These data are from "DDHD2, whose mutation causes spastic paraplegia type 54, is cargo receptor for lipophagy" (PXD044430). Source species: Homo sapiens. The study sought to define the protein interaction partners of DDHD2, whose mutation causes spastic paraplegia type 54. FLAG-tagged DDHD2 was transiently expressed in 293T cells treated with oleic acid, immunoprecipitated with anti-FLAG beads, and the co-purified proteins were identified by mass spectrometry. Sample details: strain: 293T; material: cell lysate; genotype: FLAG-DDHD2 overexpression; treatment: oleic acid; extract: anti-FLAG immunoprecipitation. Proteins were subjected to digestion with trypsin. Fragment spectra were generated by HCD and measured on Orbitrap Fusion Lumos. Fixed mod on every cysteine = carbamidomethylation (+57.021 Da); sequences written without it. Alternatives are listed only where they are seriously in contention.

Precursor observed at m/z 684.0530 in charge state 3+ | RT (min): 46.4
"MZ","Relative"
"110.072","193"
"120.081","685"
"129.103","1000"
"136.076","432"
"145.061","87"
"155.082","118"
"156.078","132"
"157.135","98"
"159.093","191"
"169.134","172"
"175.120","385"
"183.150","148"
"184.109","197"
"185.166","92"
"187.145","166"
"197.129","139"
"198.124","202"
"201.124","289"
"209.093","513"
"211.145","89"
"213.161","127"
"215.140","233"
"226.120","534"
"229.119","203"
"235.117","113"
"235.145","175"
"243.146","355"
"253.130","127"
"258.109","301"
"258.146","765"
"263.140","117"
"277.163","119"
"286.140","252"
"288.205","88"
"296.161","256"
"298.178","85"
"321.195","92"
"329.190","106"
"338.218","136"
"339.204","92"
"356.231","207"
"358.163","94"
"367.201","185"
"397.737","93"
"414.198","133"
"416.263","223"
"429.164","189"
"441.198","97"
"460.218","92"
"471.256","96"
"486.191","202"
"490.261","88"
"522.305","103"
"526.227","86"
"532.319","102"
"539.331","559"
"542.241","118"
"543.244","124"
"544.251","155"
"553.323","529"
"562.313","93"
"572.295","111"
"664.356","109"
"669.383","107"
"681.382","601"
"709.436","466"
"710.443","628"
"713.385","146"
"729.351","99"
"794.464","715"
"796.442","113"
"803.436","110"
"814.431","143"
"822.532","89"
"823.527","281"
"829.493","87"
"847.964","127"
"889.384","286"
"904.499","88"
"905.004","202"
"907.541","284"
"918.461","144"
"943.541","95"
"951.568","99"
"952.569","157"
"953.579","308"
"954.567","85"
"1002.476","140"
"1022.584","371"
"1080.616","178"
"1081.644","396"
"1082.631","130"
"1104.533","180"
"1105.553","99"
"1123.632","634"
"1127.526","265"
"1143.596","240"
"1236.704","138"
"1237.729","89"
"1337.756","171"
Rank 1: NKLDLETLTDILQHQIR 0.99
Modified residues: none | Calculated mass: 2049.1219 Da | Precursor error: +7.5 ppm | Explained intensity: 33% | Protein match: Arylamine N-acetyltransferase 1 (NAT1, P18440) | Position in protein: 17-33 | Precursor neutral mass: 2049.137 Da | Order taken from the database: N1-K2, L5-E6
Explained peaks:
mz,ion
175.120,y1
288.205,y2
416.263,y3
553.323,y4
277.163,y4^2
681.382,y5
794.464,y6
397.737,y6^2
907.541,y7
1022.584,y8
1123.632,y9
562.313,y9^2
1236.704,y10
1337.756,y11
669.383,y11^2
847.964,y14^2
904.499,y15^2
243.146,b2
356.231,b3
471.256,b4
713.385,b6
814.431,b7
1143.596,b10
572.295,b10^2
664.356,y5-17
226.120,b2-17
338.218,b3-18
339.204,b3-17
358.163,int(DLE)
110.072,imm. H